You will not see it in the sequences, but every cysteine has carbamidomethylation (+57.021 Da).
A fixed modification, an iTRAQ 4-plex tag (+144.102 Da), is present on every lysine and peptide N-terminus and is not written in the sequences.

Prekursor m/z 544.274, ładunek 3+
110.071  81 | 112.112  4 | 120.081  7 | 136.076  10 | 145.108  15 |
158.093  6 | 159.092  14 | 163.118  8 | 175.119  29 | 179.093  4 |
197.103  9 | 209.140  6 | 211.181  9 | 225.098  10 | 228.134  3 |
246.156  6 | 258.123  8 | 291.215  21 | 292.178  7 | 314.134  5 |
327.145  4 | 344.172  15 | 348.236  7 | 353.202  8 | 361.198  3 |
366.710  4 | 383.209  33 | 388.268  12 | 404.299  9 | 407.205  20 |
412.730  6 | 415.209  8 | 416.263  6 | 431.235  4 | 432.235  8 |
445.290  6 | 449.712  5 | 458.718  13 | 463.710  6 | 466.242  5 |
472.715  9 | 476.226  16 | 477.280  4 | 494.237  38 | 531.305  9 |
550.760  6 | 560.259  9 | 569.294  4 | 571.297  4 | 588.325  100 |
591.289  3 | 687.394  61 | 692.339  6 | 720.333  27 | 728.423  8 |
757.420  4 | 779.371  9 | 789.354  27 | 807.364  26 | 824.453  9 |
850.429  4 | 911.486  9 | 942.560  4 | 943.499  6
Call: FDSPESHVGVAWR (confidence 99%)
Bonds covered: 12 of 12 | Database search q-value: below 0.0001 | Taxon: Mus musculus | Precursor neutral mass: 1629.800 Da
Annotation: {"H immonium": 110.07, "F immonium": 120.08, "tag ion": 145.11, "y1-NH3": 158.09, "W immonium": 159.09, "y1": 175.12, "int. SH-CO": 197.10, "int. SH": 225.10, "int. GVA": 228.13, "int. AW": 258.12, "b1": 292.18, "int. SPE": 314.13, "y2-NH3": 344.17, "y2": 361.20, "b2": 407.21, "y7++": 412.73, "y3-NH3": 415.21, "y3": 432.24, "b7-H2O++": 463.71, "a3": 466.24, "b7++": 472.72, "b3-H2O": 476.23, "b3": 494.24, "y4": 531.31, "b9++": 550.76, "y10++": 569.29, "y5-NH3": 571.30, "y5": 588.33, "b4": 591.29, "y6": 687.39, "a5": 692.34, "b5": 720.33, "a6": 779.37, "b6-H2O": 789.35, "b6": 807.36, "y7": 824.45, "y8": 911.49}

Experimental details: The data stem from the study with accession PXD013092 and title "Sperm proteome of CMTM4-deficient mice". The sample material stems from Mus musculus. Experimental condition: material: sperm; itraq mix: Cmtm4 knockout and wild type. Digestion: trypsin. Acquisition instrument: Q Exactive.